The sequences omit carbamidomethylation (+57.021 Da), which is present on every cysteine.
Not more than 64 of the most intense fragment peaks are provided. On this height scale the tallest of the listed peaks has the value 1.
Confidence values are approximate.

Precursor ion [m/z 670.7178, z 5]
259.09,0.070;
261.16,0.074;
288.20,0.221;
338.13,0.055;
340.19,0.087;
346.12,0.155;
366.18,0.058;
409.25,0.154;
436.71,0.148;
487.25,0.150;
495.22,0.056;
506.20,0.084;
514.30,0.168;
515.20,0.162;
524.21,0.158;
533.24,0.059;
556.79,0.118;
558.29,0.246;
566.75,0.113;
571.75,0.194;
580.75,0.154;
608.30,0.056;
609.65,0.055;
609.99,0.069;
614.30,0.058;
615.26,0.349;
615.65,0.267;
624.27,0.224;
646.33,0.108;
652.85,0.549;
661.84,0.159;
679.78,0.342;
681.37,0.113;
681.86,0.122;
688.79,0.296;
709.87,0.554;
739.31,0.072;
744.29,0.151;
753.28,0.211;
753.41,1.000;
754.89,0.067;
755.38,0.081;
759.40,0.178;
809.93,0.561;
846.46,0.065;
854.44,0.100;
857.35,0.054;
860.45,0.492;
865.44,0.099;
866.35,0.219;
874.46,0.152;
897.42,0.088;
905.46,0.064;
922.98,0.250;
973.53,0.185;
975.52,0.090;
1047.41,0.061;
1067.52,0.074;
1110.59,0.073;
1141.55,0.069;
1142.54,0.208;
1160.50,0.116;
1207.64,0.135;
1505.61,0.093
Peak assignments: y2 = 288.20, y4 = 514.30, y7 = 759.40, y8 = 860.45, y9 = 973.53, y10 = 1110.59, y11 = 1207.64, y12^2 = 652.85, y13^2 = 681.37, y14^2 = 709.87, y16^2 = 809.93, y17^2 = 874.46, y18^2 = 922.98, y18^3 = 615.65, b10 = 1047.41, b10^2 = 524.21, b11 = 1160.50, b11^2 = 580.75, b12^2 = 624.27, b13^2 = 688.79, b14 = 1505.61, b16^2 = 866.35, y17-H2O^2 = 865.44, b10-H2O^2 = 515.20, b11-H2O^2 = 571.75, b12-H2O^2 = 615.26, b13-H2O^2 = 679.78, b16-H2O^2 = 857.35, EE internal = 259.09, SYS internal = 338.13, PEL internal = 340.19, SEE internal = 346.12
Possible peptides:
1. SHSYSHSSSSLSEEPELSGGPPHITSSAPELR (prob. 0.99)
Monoisotopic mass: 3348.5495 Da; Intensity explained: 62%; Bond coverage: 17 of 31; Protein: Extended synaptotagmin-1 (ESYT1, Q9BSJ8); Position in protein: 924-955; Organism: Homo sapiens; Neutral mass: 3348.553 Da

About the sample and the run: Species of origin: Homo sapiens. Conditions of this sample: material: cultured cells; medium: RPMI 1640 with 10% fetal calf serum. These are HCD spectra.